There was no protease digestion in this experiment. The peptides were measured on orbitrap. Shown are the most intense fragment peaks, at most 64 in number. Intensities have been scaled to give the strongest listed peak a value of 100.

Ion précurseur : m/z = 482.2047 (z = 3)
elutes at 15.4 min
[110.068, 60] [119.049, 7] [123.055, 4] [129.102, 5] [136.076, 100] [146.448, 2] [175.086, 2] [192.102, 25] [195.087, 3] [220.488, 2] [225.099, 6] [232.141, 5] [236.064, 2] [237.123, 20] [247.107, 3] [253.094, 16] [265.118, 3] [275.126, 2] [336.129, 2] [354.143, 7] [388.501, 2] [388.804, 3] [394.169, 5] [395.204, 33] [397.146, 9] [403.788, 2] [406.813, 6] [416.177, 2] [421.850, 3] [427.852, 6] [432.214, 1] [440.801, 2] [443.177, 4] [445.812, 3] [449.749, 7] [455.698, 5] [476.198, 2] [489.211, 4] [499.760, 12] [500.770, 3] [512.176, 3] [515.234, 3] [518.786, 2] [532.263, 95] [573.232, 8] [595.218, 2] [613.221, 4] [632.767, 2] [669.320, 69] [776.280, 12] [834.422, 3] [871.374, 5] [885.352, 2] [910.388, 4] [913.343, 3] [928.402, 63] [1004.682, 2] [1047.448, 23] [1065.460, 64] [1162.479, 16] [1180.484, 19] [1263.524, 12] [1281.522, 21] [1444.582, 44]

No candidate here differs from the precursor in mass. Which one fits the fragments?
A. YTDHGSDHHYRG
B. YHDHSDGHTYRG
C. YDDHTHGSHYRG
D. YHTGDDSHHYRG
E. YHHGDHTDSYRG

It is A, YTDHGSDHHYRG.

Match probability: 0.99
Peak labels: 136.076 [imm(Y)], 195.087 [HG internal], 225.099 [DH-CO internal], 232.141 [y2], 237.123 [a2], 247.107 [b2-H2O], 253.094 [DH internal], 265.118 [b2], 275.126 [HH internal], 336.129 [TDH-H2O internal], 354.143 [TDH internal], 394.169 [y10 3+], 395.204 [y3], 397.146 [DHGS internal], 427.852 [y11 3+], 455.698 [y8-H2O 2+], 476.198 [precursor-H2O 3+], 515.234 [y4-NH3], 532.263 [y4], 669.320 [y5], 776.280 [b7], 871.374 [y7], 885.352 [a8], 910.388 [y8-H2O], 913.343 [b8], 928.402 [y8], 1047.448 [y9-H2O], 1065.460 [y9], 1162.479 [y10-H2O], 1180.484 [y10], 1263.524 [y11-H2O], 1281.522 [y11]